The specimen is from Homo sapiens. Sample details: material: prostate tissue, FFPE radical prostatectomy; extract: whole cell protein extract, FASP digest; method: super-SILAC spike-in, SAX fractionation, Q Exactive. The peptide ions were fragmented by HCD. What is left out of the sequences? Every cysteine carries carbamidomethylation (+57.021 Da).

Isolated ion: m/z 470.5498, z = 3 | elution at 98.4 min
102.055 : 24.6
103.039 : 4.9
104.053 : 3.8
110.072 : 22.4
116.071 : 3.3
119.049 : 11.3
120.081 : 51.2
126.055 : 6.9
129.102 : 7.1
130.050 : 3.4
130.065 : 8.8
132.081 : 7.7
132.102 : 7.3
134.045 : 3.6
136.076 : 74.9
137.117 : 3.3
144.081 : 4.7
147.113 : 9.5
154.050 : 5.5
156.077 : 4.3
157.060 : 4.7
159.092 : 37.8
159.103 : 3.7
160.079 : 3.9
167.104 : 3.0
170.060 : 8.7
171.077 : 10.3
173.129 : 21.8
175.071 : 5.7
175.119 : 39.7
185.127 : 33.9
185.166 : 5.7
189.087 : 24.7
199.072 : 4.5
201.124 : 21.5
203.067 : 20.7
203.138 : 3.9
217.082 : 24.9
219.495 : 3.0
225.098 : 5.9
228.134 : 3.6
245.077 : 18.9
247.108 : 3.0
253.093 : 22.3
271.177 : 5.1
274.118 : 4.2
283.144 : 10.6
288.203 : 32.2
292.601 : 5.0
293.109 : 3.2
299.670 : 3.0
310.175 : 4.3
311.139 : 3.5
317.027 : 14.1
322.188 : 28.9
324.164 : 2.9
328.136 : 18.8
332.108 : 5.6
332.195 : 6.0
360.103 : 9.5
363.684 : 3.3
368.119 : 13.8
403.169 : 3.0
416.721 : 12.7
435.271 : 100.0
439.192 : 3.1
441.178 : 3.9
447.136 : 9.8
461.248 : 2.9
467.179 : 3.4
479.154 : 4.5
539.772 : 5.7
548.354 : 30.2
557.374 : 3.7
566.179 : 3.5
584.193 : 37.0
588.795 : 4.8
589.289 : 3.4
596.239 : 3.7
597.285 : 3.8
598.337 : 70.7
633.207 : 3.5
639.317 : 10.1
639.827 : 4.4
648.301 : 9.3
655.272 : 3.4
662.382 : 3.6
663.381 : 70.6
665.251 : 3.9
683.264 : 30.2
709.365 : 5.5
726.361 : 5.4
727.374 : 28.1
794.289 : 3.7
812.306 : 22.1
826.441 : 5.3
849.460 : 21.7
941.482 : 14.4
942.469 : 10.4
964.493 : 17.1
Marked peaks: y1 +R at 175.12, y2 +L at 288.20, y3 +F at 435.27, y4 +Y at 598.34, y4++ at 299.67, y5 +E at 727.37, y6 +V at 826.44, y7 +D at 941.48, y8++ +H at 539.77, y9++ +D at 597.29, b2 +SE at 217.08, b3 +D at 332.11, b5 +HD at 584.19, b5++ at 292.60, b6 +V at 683.26, b7 +E at 812.31, y2-NH3 at 271.18, y5-H2O at 709.37, b2-H2O at 199.07, b5-H2O at 566.18, b6-H2O at 665.25, b7-H2O at 794.29, a2 at 189.09, a6 at 655.27, internal-DH-CO at 225.10, internal-ED at 245.08, internal-DH at 253.09, internal-YF-CO at 283.14, internal-YF at 311.14, internal-DHD at 368.12, imm(E) at 102.06, imm(H) at 110.07, imm(F) at 120.08, imm(Y) at 136.08
First choice: SEDHDVEYFLR
Certainty: secure
Other possibilities: nothing close
Chemical formula: C62H88N16O22 | Theoretical neutral mass: 1408.6259 Da | Neutral mass: 1408.628 Da | Residues whose order the peaks leave open: S1-E2